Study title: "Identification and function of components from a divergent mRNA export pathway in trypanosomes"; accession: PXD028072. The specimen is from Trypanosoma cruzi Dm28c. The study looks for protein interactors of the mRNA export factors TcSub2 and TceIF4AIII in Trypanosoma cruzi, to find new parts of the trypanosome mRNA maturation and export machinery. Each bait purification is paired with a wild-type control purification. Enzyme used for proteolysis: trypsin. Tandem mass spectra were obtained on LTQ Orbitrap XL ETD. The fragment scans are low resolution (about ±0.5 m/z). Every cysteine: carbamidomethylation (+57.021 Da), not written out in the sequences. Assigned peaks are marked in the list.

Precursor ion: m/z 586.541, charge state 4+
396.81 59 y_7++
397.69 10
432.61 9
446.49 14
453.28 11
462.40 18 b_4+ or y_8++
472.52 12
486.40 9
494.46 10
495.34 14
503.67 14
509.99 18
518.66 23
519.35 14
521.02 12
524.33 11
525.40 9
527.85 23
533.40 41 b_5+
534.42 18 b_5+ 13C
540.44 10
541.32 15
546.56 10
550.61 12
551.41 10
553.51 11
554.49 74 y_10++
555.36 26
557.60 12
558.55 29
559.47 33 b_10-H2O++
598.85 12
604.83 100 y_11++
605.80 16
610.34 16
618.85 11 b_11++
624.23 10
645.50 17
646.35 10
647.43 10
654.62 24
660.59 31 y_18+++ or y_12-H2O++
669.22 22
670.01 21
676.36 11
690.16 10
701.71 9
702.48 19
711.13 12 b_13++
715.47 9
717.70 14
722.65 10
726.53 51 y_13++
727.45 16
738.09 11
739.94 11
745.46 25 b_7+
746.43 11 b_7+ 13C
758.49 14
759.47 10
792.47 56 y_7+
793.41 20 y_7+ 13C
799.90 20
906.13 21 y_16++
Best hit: LNHPAPDFNETALMPN[+0.9840]GTFKK
Confidence in the match: favoured, 80%